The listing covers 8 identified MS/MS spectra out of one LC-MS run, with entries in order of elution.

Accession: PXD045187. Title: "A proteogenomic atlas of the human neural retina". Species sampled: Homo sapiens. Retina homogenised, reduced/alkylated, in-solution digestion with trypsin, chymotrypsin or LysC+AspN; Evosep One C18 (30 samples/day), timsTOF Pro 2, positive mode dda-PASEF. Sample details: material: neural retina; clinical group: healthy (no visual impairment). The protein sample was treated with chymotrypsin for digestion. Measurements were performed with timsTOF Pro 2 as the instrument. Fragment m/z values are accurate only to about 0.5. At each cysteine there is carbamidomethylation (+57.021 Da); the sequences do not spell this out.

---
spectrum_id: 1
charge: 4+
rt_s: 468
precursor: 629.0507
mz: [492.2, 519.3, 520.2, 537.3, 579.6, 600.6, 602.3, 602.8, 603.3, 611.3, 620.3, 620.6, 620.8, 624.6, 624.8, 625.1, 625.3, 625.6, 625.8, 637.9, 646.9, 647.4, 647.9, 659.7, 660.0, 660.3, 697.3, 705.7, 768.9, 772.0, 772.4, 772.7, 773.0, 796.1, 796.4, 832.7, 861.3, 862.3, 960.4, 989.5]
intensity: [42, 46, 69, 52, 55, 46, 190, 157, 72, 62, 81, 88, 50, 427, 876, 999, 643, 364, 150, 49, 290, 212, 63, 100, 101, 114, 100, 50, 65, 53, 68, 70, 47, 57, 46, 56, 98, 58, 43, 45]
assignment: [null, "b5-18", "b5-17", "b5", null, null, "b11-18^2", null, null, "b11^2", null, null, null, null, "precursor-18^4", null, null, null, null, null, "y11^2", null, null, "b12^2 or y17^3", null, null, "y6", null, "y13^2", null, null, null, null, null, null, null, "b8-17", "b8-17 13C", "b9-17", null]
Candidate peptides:
#1 QAAEHPDEVEDPKNKKDAKSNY	0.90
Protein match: Small acidic protein (SMAP, O00193)

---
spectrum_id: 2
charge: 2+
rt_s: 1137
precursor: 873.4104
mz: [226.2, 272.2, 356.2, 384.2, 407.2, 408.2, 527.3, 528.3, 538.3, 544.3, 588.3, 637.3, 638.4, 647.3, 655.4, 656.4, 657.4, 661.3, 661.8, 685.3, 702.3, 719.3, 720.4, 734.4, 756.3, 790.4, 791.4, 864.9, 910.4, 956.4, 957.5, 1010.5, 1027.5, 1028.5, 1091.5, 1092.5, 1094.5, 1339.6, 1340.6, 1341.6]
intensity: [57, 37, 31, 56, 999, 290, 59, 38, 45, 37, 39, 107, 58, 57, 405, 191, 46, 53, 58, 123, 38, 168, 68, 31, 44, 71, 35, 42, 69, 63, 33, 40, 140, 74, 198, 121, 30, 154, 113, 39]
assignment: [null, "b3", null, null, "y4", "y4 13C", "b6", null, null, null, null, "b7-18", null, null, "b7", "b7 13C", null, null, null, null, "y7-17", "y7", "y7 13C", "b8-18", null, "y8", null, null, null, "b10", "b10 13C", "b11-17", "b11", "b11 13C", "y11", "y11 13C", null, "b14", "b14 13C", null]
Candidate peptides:
#1 TVAPASQPGM[Oxidation]APSQPGAY	0.90
Protein match: Protein TFG (TFG, Q92734)

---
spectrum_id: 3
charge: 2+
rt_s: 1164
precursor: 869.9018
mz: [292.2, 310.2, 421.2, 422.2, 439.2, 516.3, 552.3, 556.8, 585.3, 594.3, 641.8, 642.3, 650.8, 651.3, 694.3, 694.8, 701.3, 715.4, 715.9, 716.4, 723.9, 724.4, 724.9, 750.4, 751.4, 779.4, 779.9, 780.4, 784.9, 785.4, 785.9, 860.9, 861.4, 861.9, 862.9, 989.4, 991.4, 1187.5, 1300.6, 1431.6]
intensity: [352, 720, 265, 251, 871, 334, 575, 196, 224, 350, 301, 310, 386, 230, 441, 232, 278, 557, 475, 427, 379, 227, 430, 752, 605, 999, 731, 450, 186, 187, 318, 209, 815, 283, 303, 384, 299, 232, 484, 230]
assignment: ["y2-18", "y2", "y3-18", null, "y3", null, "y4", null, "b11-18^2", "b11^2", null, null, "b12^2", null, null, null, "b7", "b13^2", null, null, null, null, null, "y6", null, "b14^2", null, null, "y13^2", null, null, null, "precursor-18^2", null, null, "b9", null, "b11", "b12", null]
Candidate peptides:
#1 AVSQEADKCPTLEQY	0.99
Protein match: T-complex protein 1 subunit epsilon (CCT5, P48643)

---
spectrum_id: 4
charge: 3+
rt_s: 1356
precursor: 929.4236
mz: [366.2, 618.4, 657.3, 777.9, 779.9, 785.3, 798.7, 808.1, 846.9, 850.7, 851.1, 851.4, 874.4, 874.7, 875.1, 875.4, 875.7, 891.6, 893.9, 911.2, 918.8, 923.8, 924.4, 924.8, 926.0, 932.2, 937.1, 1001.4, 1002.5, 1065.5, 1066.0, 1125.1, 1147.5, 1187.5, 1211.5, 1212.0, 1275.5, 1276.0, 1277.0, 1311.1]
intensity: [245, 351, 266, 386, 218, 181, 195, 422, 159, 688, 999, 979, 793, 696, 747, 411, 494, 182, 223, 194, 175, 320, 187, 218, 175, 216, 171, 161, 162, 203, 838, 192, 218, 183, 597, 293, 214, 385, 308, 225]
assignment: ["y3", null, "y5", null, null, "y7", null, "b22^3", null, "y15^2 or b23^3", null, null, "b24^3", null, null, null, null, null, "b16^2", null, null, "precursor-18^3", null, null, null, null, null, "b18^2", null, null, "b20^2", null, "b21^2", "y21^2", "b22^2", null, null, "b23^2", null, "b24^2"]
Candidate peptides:
#1 LAEVACGDDRKQTIDNSQGAYQEAF	0.90
Protein match: 14-3-3 protein theta (YWHAQ, P27348)

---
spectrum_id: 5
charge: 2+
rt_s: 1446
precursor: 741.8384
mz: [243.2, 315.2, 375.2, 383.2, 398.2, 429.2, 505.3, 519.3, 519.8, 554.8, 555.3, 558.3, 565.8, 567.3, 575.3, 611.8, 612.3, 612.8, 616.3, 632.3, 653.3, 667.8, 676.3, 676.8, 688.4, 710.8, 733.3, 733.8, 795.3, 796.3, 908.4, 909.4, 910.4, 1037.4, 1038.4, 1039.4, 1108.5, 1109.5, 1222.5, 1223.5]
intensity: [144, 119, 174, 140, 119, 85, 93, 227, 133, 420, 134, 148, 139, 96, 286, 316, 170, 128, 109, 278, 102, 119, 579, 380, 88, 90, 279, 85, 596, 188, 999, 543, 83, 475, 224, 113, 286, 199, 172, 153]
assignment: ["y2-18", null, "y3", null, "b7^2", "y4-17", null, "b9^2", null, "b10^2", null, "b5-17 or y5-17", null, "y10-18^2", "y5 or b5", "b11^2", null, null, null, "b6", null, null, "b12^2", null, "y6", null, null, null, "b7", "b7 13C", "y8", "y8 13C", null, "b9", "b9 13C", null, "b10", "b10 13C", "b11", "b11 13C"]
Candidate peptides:
#1 DTDRSGYIEANEL	0.99
Protein match: Calretinin (CALB2, P22676)

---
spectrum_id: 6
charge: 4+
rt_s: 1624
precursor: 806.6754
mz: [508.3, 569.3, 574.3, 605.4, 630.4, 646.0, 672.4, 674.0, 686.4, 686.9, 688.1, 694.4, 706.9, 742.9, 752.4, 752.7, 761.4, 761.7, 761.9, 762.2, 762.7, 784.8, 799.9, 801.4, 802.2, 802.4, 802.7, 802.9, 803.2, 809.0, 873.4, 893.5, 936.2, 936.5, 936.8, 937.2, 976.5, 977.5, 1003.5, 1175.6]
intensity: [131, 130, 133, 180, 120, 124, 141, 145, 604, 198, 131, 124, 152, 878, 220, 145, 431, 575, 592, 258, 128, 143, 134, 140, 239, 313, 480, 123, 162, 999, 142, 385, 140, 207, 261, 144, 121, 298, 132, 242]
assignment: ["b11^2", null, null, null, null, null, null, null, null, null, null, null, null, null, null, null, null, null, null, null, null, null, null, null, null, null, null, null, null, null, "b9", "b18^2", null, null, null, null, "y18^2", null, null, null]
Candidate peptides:
#1 SMAKEGVVAAAEKTKQGVTEAAEKTKEGVLY	0.90
Protein match: Beta-synuclein (SNCB, Q16143)

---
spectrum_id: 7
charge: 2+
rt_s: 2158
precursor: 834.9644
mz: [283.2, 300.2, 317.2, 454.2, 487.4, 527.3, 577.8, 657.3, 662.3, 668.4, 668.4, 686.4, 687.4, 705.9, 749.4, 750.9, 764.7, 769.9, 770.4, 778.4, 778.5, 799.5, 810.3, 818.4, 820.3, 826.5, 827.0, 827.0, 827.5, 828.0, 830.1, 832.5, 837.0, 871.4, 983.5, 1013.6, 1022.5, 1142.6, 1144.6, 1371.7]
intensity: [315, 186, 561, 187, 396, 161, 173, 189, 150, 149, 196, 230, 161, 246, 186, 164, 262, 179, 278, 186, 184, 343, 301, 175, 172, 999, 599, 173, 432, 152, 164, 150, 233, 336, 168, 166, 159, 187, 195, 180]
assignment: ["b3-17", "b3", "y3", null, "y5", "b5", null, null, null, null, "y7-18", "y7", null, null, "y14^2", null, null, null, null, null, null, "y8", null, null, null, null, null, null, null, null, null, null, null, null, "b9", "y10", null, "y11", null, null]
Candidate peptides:
#1 NGKNIEDVIAQGIGKL	0.99
Protein match: Large ribosomal subunit protein P2 (RPLP2, P05387)

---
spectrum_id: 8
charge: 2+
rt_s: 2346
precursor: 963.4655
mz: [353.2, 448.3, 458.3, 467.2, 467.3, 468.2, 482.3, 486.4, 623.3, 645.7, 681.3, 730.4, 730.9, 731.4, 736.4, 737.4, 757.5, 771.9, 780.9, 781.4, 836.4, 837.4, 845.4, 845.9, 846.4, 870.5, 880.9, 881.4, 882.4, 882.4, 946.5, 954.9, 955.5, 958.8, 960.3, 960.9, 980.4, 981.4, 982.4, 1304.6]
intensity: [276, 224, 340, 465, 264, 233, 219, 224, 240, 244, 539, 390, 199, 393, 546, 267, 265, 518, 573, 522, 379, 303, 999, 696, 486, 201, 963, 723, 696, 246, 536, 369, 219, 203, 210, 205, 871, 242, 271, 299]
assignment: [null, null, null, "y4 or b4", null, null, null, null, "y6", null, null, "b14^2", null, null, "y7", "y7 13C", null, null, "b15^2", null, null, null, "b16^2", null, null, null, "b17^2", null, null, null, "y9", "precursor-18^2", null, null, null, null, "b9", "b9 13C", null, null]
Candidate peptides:
#1 THVEM[Oxidation]GPPDPILGVTEAF	0.85
Protein match: Aspartate aminotransferase, mitochondrial (GOT2, P00505)